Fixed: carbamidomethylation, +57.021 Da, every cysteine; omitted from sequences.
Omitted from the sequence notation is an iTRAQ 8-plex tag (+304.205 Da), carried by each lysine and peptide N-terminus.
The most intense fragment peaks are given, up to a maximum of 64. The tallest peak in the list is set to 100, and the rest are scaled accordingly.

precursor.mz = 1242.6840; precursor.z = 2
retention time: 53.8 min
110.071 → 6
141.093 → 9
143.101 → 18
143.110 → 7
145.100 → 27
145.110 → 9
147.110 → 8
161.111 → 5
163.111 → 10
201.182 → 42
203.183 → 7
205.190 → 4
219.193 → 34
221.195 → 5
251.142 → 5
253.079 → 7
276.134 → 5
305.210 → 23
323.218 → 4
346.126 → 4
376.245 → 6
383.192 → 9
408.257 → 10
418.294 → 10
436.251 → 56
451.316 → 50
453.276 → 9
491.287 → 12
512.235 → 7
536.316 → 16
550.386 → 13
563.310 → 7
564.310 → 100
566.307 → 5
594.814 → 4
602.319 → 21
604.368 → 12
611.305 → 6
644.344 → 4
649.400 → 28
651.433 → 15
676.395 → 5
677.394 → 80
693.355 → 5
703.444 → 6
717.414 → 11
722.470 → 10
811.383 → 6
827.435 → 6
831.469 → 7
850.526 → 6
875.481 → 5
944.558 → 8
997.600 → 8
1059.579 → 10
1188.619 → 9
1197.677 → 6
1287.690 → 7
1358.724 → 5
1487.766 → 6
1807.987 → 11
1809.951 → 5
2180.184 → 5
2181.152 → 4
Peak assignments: [(451.316, "y_1 +K"), (550.386, "y_2 +V"), (651.433, "y_3 +T"), (722.470, "y_4 +A"), (850.526, "y_5 +Q"), (997.600, "y_6 +F"), (1197.677, "y_8 +AE"), (1807.987, "y_14"), (436.251, "b_1 +M"), (564.310, "b_2 +Q"), (677.394, "b_3 +L"), (831.469, "b_5 +PG"), (944.558, "b_6 +I"), (1059.579, "b_7 +D"), (1188.619, "b_8 +E"), (1287.690, "b_9 +V"), (1358.724, "b_10 +A"), (1487.766, "b_11 +E"), (408.257, "a_1"), (536.316, "a_2"), (649.400, "a_3"), (276.134, "int. FQ"), (383.192, "int. PGID"), (512.235, "int. PGIDE"), (611.305, "int. PGIDEV"), (305.210, "cleaved tag")]
Likeliest peptide: MQLPGIDEVAEFQATVK
Confidence in the match: very strong
Modified residues: only the fixed ones
Molecular formula: C97[13C]14H182N26[15N]2O33S
Monoisotopic mass: 2483.3555 Da
Precursor mass error: -0.8 ppm
Organism: Penaeus vannamei
Measured neutral mass: 2483.353 Da
Order taken from the database: P4-G5

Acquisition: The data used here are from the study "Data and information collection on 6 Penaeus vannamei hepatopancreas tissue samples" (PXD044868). The material is from Penaeus vannamei. Conditions of this sample: material: hepatopancreas; treatment: white spot syndrome virus infection; time: 12 h post infection. Enzymatic digestion was performed using trypsin. Tandem mass spectra were obtained on Q Exactive HF.